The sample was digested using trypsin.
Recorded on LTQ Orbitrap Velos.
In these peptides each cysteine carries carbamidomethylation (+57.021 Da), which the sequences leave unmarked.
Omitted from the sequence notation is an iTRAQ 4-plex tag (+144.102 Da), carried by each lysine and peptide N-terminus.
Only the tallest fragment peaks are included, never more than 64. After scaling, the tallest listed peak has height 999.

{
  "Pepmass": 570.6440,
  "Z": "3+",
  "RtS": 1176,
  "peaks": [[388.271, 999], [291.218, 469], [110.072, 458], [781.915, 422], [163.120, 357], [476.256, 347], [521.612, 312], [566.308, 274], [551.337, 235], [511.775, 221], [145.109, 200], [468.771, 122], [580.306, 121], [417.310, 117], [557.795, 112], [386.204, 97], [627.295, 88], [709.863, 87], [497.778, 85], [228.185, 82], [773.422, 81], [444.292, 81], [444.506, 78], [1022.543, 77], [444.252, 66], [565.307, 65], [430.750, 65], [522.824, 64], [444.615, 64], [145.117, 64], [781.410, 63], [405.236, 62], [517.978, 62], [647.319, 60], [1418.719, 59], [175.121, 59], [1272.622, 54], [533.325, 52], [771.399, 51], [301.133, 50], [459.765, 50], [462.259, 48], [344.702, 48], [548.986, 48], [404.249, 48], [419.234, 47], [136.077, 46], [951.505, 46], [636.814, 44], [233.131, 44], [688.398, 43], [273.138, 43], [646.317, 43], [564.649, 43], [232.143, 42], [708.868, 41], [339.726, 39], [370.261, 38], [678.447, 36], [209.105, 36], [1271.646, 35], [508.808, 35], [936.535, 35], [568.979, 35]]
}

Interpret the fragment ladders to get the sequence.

From precursor m/z 570.6440 and charge 3+, the neutral mass comes to 1708.910 Da.

y ladder, starting at 19.018 for water plus a proton, read from the C-terminus:
y1 291.218: +272.200 = K(+144.10)
y2 388.271: +97.053 = P
y3 551.337: +163.066 = Y
y4 688.398: +137.061 = H
From the end of the y ladder to the whole peptide (MH+): 1021.52 = a gap, left open

b series, read from the N-terminus, beginning at a proton (1.007):
b1 417.310: +416.303 = K(+144.10) with the terminal +144.10
b? 951.505: +534.195 = a gap, left open
b? 1022.543: +71.038 = A

Result: K[534.195 Da]AHYPK, incomplete where a mass is shown.

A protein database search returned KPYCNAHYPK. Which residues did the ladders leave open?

534.195: PYC(cam)N, 534.190 by calculation
The whole peptide comes to 1708.908 Da, against 1708.910 measured.

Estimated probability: 99%
Peak assignments: 388.271 y2; 291.218 y1; 110.072 imm(H); 476.256 b5²⁺; 551.337 y3; 511.775 b6²⁺; 580.306 b7²⁺; 417.310 b1; 1022.543 b6; 647.319 y9²⁺; 533.325 y3-H2O; 301.133 internal HY; 344.702 y4²⁺; 419.234 b4²⁺; 136.077 imm(Y); 951.505 b5; 688.398 y4; 273.138 internal HY-CO; 564.649 parent-H2O³⁺; 370.261 y2-H2O; 209.105 internal AH